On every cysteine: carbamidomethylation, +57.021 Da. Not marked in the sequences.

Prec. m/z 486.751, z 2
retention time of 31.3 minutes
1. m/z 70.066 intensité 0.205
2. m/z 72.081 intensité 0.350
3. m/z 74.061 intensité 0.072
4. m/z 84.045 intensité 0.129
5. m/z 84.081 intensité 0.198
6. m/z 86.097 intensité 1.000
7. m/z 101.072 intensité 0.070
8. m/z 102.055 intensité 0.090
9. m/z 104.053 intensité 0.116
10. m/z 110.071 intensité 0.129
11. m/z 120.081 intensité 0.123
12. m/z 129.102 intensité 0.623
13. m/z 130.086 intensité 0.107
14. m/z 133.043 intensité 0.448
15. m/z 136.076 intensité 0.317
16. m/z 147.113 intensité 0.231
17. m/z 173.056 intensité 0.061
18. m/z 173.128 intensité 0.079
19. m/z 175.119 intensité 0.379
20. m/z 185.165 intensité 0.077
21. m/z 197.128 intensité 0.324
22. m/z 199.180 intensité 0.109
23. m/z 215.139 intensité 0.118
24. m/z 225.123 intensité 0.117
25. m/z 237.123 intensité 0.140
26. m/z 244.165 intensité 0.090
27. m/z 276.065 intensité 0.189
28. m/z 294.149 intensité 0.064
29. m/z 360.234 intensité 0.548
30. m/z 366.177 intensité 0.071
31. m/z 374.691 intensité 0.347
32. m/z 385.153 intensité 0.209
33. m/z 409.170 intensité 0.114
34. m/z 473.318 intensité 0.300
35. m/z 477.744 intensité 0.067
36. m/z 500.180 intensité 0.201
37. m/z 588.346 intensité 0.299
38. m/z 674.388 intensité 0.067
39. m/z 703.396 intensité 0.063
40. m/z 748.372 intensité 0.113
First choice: [Gln->pyro-Glu]-QLCDIGKR, 0.99
PTMs: cyclisation to pyroglutamate on the N-terminus
Backbone bonds with an ion: 5 of 7
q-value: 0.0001
Measured neutral mass: 971.487 Da
Order not shown by the fragments: Q1-L2, G6-K7
Explained peaks: 86.097 -> immonium L/I, 360.234 -> y3, 133.043 -> immonium C(cam), 175.119 -> y1, 374.691 -> y6^2, 197.128 -> a2, 473.318 -> y4, 588.346 -> y5, 385.153 -> b3, 500.180 -> b4, 84.081 -> immonium K-NH3, 276.065 -> int(CD), 84.045 -> a1, 225.123 -> b2, 748.372 -> y6, 366.177 -> y6-NH3^2, 101.072 -> immonium Q, 477.744 -> prec-H2O^2

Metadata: The protease here was trypsin.